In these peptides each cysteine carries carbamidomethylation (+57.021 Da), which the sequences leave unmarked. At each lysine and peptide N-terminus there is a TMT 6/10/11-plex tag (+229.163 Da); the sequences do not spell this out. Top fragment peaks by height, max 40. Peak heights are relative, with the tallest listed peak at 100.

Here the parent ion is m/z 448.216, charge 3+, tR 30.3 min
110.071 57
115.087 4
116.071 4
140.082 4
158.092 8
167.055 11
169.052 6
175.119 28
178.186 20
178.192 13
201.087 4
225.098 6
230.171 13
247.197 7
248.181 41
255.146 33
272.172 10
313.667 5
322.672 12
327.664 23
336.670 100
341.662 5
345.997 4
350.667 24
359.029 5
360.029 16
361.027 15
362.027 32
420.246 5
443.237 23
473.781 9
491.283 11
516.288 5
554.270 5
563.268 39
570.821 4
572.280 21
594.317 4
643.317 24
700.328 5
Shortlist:
* W(diox)DHAEGNPR	90%
Modifications: dioxidation on W1 | Chemical formula: C54[13C]4H84N17[15N]O19 | Intensity explained: 46% | Bonds covered: 6 of 8 | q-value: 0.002 | Protein: Collagen alpha-1(XII) chain (COL12A1, Q99715) | Protein's organism: Homo sapiens | Order taken from the database: W1-D2, G6-N7
Peak annotations:
110.071 57 immonium H
115.087 4 ?
116.071 4 ?
140.082 4 ?
158.092 8 y1-17
167.055 11 ?
169.052 6 ?
175.119 28 y1
178.186 20 ?
178.192 13 ?
201.087 4 internal AE
225.098 6 ?
230.171 13 whole tag
247.197 7 ?
248.181 41 ?
255.146 33 y2-17
272.172 10 y2
313.667 5 ?
322.672 12 ?
327.664 23 ?
336.670 100 ?
341.662 5 b3-18^2+
345.997 4 ?
350.667 24 b3^2+
359.029 5 ?
360.029 16 ?
361.027 15 ?
362.027 32 ?
420.246 5 a1
443.237 23 y4
473.781 9 ?
491.283 11 ?
516.288 5 ?
554.270 5 y5-18
563.268 39 b2
570.821 4 ?
572.280 21 y5
594.317 4 ?
643.317 24 y6
700.328 5 b3

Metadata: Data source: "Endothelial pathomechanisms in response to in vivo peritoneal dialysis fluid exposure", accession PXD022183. The sample was obtained from Homo sapiens. Protease used: trypsin. The peptide ions were fragmented by HCD; the mass spectrometer was Q Exactive.